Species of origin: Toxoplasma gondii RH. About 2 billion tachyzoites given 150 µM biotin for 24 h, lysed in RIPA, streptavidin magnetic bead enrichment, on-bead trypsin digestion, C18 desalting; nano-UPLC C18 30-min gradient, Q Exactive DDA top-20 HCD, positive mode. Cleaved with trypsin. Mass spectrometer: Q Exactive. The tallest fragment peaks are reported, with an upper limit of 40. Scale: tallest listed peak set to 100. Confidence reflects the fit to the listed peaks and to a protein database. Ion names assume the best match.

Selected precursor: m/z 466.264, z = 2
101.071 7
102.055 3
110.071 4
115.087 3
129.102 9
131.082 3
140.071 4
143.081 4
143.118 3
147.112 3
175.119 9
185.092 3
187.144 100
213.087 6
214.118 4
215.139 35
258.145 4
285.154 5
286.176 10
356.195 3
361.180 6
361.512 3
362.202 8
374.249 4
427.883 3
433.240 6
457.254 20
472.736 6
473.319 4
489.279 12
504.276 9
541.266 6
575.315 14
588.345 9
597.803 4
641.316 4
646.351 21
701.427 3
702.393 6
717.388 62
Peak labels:
y1 147.112
y3 362.202
y4 433.240
y5 504.276
y6 575.315
y7 646.351
y8 717.388
b2 215.139
b3 286.176
y1-H2O 129.102
y2-NH3 258.145
a2 187.144
prec-H2O^2 457.254
int AA-CO 115.087
int AA 143.081
int AAA 214.118
int AAAA 285.154
immonium Q 101.071
Putative peptide: TLAAAAASQK
Probability: 99%
Not ruled out: none
Mods: none
Chemical formula: C39H70N12O14
Theoretical neutral mass: 930.5134 Da
Intensity explained: 75%
Bond coverage: 7 of 9